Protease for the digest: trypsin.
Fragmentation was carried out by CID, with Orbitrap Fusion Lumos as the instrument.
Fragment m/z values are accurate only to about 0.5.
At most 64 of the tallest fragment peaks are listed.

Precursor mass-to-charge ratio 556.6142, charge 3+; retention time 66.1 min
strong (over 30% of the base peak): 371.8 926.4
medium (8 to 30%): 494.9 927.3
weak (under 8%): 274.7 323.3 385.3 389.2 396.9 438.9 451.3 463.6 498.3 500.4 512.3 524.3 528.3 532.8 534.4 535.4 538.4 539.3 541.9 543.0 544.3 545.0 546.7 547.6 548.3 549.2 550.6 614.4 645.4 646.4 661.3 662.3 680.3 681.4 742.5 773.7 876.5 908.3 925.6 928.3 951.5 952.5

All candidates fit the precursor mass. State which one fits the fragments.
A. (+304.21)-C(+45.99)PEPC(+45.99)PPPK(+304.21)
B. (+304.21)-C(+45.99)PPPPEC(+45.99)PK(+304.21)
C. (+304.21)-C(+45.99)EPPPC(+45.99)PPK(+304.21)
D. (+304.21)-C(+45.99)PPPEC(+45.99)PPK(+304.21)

(+304.21)-C(+45.99)PEPC(+45.99)PPPK(+304.21), option A.

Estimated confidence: 99%
Fragment ions:
274.7,y2++
323.3,y3++
371.8,y4++
389.2,b4++
451.3,y1
494.9,y6++
512.3,b6++
645.4,y3
646.4,y3 iso1
680.3,b3
681.4,b3 iso1
908.3,b5-H2O
926.4,b5
927.3,b5 iso1